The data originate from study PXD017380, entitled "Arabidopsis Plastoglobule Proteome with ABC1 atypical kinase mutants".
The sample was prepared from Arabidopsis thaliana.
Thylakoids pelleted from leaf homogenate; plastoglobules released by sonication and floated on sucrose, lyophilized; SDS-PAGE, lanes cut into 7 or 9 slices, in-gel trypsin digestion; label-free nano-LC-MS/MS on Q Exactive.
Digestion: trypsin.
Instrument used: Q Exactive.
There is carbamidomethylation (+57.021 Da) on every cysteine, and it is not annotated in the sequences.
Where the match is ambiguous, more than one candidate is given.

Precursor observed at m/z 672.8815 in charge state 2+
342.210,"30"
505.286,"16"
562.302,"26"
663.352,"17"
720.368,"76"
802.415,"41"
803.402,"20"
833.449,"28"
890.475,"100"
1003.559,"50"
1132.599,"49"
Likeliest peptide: VLEIGIGTGPNFK, very strong
Mods: none | Molecular formula: C62H101N15O18 | Calculated mass: 1343.7449 Da | Mass error: +2.6 ppm | Backbone bonds with an ion: 8 of 12 | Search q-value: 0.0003 | Neutral mass: 1343.748 Da
Fragment annotation:
342.210,"30" "n/a"
505.286,"16" "y4"
562.302,"26" "y5"
663.352,"17" "y6"
720.368,"76" "y7"
802.415,"41" "n/a"
803.402,"20" "n/a"
833.449,"28" "y8"
890.475,"100" "y9"
1003.559,"50" "y10"
1132.599,"49" "y11"